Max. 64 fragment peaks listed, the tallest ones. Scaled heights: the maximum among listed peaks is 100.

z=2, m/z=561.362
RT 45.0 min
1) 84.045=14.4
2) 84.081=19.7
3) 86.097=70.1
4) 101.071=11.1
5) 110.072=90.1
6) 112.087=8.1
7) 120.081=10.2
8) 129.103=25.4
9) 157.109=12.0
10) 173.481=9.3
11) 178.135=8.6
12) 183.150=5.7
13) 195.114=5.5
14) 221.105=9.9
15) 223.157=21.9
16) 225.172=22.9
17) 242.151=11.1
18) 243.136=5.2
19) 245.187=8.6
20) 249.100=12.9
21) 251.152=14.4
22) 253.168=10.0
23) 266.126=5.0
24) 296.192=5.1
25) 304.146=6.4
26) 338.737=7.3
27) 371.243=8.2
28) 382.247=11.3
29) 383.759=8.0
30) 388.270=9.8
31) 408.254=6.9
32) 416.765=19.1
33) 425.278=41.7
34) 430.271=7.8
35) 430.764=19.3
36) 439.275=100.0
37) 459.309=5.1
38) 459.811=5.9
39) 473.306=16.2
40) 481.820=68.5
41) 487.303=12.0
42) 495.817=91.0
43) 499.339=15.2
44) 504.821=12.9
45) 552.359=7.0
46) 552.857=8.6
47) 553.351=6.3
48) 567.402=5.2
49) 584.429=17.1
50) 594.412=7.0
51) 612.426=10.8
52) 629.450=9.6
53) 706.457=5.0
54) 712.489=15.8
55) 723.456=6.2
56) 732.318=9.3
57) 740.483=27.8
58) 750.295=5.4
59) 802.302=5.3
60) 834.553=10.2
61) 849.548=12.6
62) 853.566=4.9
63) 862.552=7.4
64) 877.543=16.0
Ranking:
1. RLTKIQHIL [99%]
Mods: none | Theoretical neutral mass: 1120.7081 Da | Backbone bonds with an ion: 6 of 8 | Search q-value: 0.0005 | Protein match: LON peptidase N-terminal domain and RING finger protein 1 (LONRF1, Q17RB8) | Protein positions: 756-764 | Organism: Homo sapiens | Measured neutral mass: 1120.709 Da | Stretches of unproven order: R1-T3
Peak annotations: y2 (245.19), y3 (382.25), b3 (371.24), b4 (499.34), b5 (612.43), b6 (740.48), b7 (877.54), b7++ (439.28), b8++ (495.82), b2-NH3 (253.17), b5-H2O (594.41), b6-NH3 (723.46), b7-H2O++ (430.27), b7-NH3++ (430.76), b8-NH3++ (487.30), a5 (584.43), a6 (712.49), a7 (849.55), p-H2O++ (552.36), p-NH3++ (552.86), internal-HI-CO (223.16), internal-IQ (242.15), internal-HI (251.15), internal-QH (266.13), imm(Q-NH3) (84.05), imm(K-NH3) (84.08), imm(L/I) (86.10), imm(Q) (101.07), imm(H) (110.07), imm(R-NH3) (112.09)

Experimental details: Sample source (organism): Homo sapiens. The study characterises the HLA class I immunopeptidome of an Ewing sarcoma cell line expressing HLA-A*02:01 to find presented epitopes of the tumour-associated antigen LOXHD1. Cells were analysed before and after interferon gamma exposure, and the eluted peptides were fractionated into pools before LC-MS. Experimental condition: run type: fraction series; strain: SK-N-MC expressing HLA-A*02:01; material: cells; health: Ewing sarcoma; treatment: interferon gamma; dose: 100 IU/mL; time: 24 h; extract: HLA class I peptides (bb7.2 immunoprecipitation); fraction: 10. Digestion enzyme: none used. Spectra were recorded on Orbitrap Fusion using HCD fragmentation.